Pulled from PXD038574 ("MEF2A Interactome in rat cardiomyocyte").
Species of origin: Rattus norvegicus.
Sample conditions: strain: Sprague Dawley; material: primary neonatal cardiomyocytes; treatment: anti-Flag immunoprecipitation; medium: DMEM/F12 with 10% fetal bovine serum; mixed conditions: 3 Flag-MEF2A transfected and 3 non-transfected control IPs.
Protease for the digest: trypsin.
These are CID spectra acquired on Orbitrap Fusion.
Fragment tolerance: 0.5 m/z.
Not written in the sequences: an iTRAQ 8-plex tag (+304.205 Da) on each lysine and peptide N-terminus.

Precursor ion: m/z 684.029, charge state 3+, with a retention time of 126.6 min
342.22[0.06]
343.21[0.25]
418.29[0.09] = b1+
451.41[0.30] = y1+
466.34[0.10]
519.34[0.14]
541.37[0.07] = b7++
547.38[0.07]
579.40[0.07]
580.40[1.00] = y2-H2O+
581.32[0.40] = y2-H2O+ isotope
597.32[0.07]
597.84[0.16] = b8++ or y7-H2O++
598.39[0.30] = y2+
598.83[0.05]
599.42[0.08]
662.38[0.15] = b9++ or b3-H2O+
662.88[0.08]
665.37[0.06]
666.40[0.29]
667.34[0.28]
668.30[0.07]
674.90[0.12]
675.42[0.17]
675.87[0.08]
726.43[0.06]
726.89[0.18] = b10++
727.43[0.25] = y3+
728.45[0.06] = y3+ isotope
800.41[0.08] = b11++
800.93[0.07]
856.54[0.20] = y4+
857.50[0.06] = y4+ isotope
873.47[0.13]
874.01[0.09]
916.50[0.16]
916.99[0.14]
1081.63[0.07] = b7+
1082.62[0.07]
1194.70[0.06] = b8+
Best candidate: IDFSADQIEEFK (99%)
PTMs: only the fixed ones | Chemical formula: C79[13C]14H144N20[15N]2O29 | Share of listed intensity explained: 55% | Backbone bonds with an ion: 6 of 11 | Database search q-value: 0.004 | Precursor neutral mass: 2049.065 Da | Order not fixed by the main ion series: D2-Q7